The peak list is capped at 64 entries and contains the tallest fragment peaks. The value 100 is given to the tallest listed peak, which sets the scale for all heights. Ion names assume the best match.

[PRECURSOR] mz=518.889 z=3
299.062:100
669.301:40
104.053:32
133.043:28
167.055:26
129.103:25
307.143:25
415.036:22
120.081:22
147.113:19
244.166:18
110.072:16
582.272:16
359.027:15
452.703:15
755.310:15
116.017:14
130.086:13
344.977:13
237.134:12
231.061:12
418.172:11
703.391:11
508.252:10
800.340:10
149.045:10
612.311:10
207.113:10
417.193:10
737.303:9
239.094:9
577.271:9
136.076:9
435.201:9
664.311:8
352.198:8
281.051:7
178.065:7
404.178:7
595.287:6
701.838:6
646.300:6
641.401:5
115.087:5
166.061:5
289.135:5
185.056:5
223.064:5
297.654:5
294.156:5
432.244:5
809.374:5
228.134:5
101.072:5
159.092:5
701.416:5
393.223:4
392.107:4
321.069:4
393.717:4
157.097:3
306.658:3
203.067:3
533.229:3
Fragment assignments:
y1	147.113
y2	307.143
y3	435.201
y4	582.272
y5	669.301
y6	800.340
b2	237.134
b3	294.156
b4	393.223
b5	508.252
b6	595.287
b7	755.310
y1-H2O	129.103
y1-NH3	130.086
y3-H2O	417.193
y3-NH3	418.172
b6-H2O	577.271
b6-H2O++	289.135
b7-H2O	737.303
imm Q	101.072
imm M	104.053
imm H	110.072
imm F	120.081
imm C(cam)	133.043
Suggested sequence: VHGVDSC[Carbamidomethyl]MSFQC[Carbamidomethyl]K
Posterior probability: 99%
Elemental formula: C63H99N19O21S3 | Cleavages seen: 11 of 12 | Order taken from the database: V1-H2

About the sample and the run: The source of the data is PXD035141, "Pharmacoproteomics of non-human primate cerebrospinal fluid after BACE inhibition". Source species: Macaca mulatta. Experimental condition: material: cerebrospinal fluid. Protease: trypsin. Precursors were fragmented using HCD; instrument: Q Exactive.